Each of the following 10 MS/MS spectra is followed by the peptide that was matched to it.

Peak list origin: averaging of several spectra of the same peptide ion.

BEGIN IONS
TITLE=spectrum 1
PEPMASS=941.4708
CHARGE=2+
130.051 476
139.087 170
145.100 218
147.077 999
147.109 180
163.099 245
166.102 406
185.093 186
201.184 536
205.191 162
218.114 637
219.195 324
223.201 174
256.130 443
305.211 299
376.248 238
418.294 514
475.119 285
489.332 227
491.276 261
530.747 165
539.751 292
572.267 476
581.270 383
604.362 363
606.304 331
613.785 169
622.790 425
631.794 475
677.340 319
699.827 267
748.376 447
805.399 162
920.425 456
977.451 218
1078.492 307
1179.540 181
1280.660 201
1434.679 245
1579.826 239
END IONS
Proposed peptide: (+304.21)-AN(+0.98)DAAGDGTTTATVLAQ, probability 0.99
Chemical formula: C70[13C]7H128N21[15N]O32 | Calculated mass: 1880.9270 Da | Explained intensity: 43% | Bonds covered: 12 of 16 | Protein: Chaperonin GroEL (groEL, P0A6F5)
Peak assignments:
147.08	y1
218.11	y2
376.25	b1
491.28	b2
606.30	b3
677.34	b4
748.38	b5
805.40	b6
920.43	b7
977.45	b8
1078.49	b9
1179.54	b10
130.05	y1-NH3
1434.68	b13-H2O
305.21	cleaved tag

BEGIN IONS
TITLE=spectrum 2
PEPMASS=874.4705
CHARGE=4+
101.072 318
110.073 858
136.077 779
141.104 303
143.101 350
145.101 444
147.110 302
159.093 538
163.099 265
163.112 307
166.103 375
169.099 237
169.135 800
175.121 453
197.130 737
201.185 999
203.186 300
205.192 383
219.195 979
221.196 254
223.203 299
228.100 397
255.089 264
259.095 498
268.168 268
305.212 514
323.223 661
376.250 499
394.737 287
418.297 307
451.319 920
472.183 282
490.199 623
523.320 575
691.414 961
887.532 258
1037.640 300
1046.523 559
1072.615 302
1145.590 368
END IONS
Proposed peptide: (+304.21)-AFPAPVANVESDVGC(+57.02)LELFHGPTLAFK(+304.21), probability 0.90
Chemical formula: C147[13C]14H248N38[15N]2O44S | Calculated mass: 3493.8529 Da | Explained intensity: 29% | Bonds covered: 7 of 26 | Protein: Threonine synthase (thrC, P00934)
Peak assignments:
451.32	y1
1037.64	y7
376.25	b1
523.32	b2
691.41	b4
887.53	b6
1072.62	b8
268.17	internal APV
110.07	imm. H
305.21	cleaved tag

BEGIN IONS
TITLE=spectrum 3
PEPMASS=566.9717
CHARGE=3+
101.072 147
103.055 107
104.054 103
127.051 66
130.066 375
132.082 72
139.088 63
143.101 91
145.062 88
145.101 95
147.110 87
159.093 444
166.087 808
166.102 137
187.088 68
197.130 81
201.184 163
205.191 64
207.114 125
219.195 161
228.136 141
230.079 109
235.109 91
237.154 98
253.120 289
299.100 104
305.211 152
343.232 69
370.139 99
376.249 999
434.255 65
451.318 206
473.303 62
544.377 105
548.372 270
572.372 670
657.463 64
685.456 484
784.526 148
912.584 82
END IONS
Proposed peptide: (+304.21)-APVIVQFSN(+0.98)GGASF, probability 0.99
Chemical formula: C71[13C]7H119N18[15N]O23 | Calculated mass: 1697.8931 Da | Explained intensity: 58% | Bonds covered: 8 of 13 | Protein: Fructose-bisphosphate aldolase class 2 (fbaA, P0AB71)
Peak assignments:
166.09	y1
253.12	y2
376.25	b1
473.30	b2
572.37	b3
685.46	b4
784.53	b5
912.58	b6
235.11	y2-H2O
544.38	a3
657.46	a4
197.13	internal PV
228.14	internal VQ
230.08	internal N(+0.98)GG
101.07	imm. Q
305.21	cleaved tag

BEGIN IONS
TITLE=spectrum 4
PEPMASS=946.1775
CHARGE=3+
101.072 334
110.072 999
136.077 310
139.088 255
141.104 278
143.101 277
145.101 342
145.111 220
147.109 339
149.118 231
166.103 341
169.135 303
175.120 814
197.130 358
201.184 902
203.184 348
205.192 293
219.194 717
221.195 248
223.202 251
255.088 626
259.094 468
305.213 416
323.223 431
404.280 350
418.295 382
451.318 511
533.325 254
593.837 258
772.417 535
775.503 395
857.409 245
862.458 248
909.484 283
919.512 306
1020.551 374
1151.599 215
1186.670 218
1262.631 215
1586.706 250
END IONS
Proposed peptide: (+304.21)-IDETGVTPVIN(+0.98)QIELHPLMQQR, probability 0.90
Chemical formula: C117[13C]7H206N33[15N]O39S | Calculated mass: 2835.5107 Da | Explained intensity: 32% | Bonds covered: 8 of 21 | Protein: Methylglyoxal reductase DkgA (dkgA, Q46857)
Peak assignments:
175.12	y1
772.42	y6
909.48	y7
1151.60	y9
418.30	b1
533.33	b2
919.51	b6
1020.55	b7
101.07	imm. Q
110.07	imm. H
305.21	cleaved tag

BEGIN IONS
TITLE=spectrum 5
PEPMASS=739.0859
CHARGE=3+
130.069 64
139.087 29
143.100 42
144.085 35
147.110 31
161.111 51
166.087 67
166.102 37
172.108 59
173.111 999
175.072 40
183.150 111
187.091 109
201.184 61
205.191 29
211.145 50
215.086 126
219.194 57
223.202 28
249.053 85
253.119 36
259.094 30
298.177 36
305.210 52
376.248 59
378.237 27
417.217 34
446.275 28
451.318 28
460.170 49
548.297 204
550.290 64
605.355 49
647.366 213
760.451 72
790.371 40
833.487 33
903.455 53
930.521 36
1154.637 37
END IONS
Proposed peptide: (+304.21)-AGDVITSLN(+0.98)GK(+304.21)PISSF, probability 0.99
Chemical formula: C85[13C]14H163N23[15N]2O31 | Calculated mass: 2214.2357 Da | Explained intensity: 29% | Bonds covered: 8 of 15 | Protein: Periplasmic serine endoprotease DegP (degP, P0C0V0)
Peak assignments:
166.09	y1
253.12	y2
550.29	y5
1154.64	y8
376.25	b1
548.30	b3
647.37	b4
760.45	b5
833.49	b11++
930.52	b7-H2O
298.18	internal PIS
605.36	internal N(+0.98)GK(+304.21)
305.21	cleaved tag

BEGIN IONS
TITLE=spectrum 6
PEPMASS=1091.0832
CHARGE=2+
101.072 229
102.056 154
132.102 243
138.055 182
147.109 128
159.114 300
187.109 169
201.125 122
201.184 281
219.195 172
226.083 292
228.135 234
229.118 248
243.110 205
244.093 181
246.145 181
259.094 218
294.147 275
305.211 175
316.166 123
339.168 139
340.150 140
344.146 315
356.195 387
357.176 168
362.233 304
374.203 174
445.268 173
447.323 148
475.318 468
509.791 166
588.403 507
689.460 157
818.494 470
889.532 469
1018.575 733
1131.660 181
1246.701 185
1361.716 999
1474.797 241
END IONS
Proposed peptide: (+304.21)-GLLTEAELDDIFSVQNL, probability 0.99
Chemical formula: C90[13C]7H157N22[15N]O33 | Calculated mass: 2180.1519 Da | Explained intensity: 72% | Bonds covered: 12 of 16 | Protein: Aspartate ammonia-lyase (aspA, P0AC38)
Peak assignments:
132.10	y1
246.15	y2
374.20	y3
362.23	b1
475.32	b2
588.40	b3
818.49	b5
889.53	b6
1018.58	b7
1131.66	b8
1361.72	b10
1474.80	b11
228.14	y2-H2O
229.12	y2-NH3
356.20	y3-H2O
357.18	y3-NH3
447.32	a2
159.11	internal SV-CO
187.11	internal SV
243.11	internal QN
344.15	internal LDD
101.07	imm. Q
102.06	imm. E
305.21	cleaved tag

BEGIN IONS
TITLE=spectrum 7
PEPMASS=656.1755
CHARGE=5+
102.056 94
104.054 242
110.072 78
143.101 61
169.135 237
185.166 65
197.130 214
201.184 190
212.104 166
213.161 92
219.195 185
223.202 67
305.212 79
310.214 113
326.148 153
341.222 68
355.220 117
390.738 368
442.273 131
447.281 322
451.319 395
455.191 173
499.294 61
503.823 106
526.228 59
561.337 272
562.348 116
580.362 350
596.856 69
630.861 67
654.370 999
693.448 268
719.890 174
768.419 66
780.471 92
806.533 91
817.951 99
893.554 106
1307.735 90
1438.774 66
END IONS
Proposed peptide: (+304.21)-HGPLALIDADMPVIVVAPNNELLEK(+304.21), probability 0.99
Chemical formula: C134[13C]14H246N36[15N]2O42S | Calculated mass: 3275.8413 Da | Explained intensity: 91% | Bonds covered: 17 of 24 | Protein: Glutamine--fructose-6-phosphate aminotransferase [isomerizing] (glmS, P17169)
Peak assignments:
451.32	y1
580.36	y2
693.45	y3
806.53	y4
630.86	y8++
442.27	b1
499.29	b2
355.22	b4++
780.47	b5
390.74	b5++
893.55	b6
447.28	b6++
503.82	b7++
561.34	b8++
596.86	b9++
1307.74	b10
654.37	b10++
1438.77	b11
719.89	b11++
768.42	b12++
817.95	b13++
562.35	y2-H2O
169.14	internal PV-CO
185.17	internal VI-CO
197.13	internal PV
212.10	internal PN
213.16	internal VI
310.21	internal PVI
326.15	internal PNN
455.19	internal PNNE
102.06	imm. E
104.05	imm. M
110.07	imm. H
305.21	cleaved tag

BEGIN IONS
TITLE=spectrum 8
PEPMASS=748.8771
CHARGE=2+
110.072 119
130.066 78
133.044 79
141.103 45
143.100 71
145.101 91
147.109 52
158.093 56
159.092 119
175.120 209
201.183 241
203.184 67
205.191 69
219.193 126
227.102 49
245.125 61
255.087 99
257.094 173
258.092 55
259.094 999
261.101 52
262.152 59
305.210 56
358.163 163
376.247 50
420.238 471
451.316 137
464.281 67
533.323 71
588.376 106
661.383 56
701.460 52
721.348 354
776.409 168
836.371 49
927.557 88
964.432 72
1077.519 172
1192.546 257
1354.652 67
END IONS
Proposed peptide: (+304.21)-DIQDWC(+57.02)ISR, probability 0.99
Chemical formula: C57[13C]7H101N18[15N]O20S | Calculated mass: 1495.7396 Da | Explained intensity: 38% | Bonds covered: 6 of 8 | Protein: Valine--tRNA ligase (valS, P07118)
Peak assignments:
175.12	y1
262.15	y2
721.35	y5
836.37	y6
964.43	y7
1077.52	y8
420.24	b1
533.32	b2
661.38	b3
776.41	b4
158.09	y1-NH3
245.13	y2-NH3
133.04	imm. C(cam)
159.09	imm. W
305.21	cleaved tag

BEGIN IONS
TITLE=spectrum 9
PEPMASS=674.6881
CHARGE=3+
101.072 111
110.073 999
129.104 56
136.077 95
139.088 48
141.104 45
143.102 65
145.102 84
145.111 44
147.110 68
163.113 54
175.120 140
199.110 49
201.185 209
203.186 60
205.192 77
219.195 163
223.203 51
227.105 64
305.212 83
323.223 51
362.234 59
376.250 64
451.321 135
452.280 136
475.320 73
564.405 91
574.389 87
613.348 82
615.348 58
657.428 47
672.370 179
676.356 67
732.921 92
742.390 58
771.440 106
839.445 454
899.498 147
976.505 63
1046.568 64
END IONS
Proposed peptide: (+304.21)-FYGVQFHPEVTHTR, probability 0.99
Chemical formula: C87[13C]7H136N25[15N]O24 | Calculated mass: 2021.0426 Da | Explained intensity: 62% | Bonds covered: 10 of 13 | Protein: GMP synthase [glutamine-hydrolyzing] (guaA, P04079)
Peak assignments:
175.12	y1
613.35	y5
742.39	y6
839.45	y7
976.51	y8
452.28	b1
615.35	b2
672.37	b3
771.44	b4
899.50	b5
1046.57	b6
199.11	internal PE-CO
227.11	internal PE
101.07	imm. Q
110.07	imm. H
136.08	imm. Y
305.21	cleaved tag

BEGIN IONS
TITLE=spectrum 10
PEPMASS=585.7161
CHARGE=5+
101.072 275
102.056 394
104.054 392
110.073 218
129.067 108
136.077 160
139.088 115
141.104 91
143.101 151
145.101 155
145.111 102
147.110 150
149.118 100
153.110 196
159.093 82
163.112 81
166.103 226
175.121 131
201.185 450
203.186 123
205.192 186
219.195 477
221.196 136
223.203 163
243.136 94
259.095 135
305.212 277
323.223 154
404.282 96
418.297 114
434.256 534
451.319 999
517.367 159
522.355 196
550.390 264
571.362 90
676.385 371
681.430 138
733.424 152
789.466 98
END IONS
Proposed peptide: (+304.21)-EIELEDK(+304.21)FEN(+0.98)MGAQMVK(+304.21), probability 0.90
Chemical formula: C107[13C]21H210N29[15N]3O40S2 | Calculated mass: 2923.5439 Da | Explained intensity: 46% | Bonds covered: 7 of 16 | Protein: Chaperonin GroEL (groEL, P0A6F5)
Peak assignments:
451.32	y1
550.39	y2
681.43	y3
434.26	b1
676.39	b3
789.47	b4
733.42	b7++
101.07	imm. Q
102.06	imm. E
104.05	imm. M
305.21	cleaved tag

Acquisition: The sample analysed here came from Escherichia coli. Fragmentation | HCD.